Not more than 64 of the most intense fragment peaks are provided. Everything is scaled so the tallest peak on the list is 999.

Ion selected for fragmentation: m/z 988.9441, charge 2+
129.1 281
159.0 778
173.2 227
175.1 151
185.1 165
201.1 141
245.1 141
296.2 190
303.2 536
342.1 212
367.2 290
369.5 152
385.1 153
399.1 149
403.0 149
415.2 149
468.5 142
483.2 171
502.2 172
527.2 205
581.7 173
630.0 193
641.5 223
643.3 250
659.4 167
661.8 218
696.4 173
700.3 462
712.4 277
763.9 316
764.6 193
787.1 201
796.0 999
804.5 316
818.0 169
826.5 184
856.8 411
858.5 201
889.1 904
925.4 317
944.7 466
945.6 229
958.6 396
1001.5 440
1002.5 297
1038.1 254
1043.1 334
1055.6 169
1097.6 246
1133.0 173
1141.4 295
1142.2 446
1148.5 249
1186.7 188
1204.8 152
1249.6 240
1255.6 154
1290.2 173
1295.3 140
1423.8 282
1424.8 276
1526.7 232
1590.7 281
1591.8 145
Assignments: y1 +R = 175.1, y2 +Q = 303.2, y5 +PQD = 643.3, y6 +G = 700.3, y8 +PF = 944.7, y9 +G = 1001.5, y10 +M[Oxidation] = 1148.5, y11 +T = 1249.6, y14 +PDE = 1590.7, y14^2 = 796.0, y15^2 +W = 889.1, b2 +TV = 201.1, a2 = 173.2, Imm-W = 159.0, y8 isotope = 945.6, y9 isotope = 1002.5, y14 isotope = 1591.8
Assignment: TVWPDETM[Oxidation]GPFGPQDQR
Reliability: 99%
Runners-up: none found
PTMs: oxidation on M8; Molecular formula: C86H125N23O29S; Calculated mass: 1975.8734 Da; Cleavages seen: 10 of 16; Taxon: Homo sapiens

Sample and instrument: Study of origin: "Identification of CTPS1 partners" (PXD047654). Material from Homo sapiens was analysed. Sample conditions: strain: HEK293T; material: cells; extract: GFP-Trap immunoprecipitate, on-bead tryptic digest. Digestion: trypsin. Recorded with HCD fragmentation (instrument: Orbitrap Fusion). MS2 resolution: low (0.5 m/z tolerance).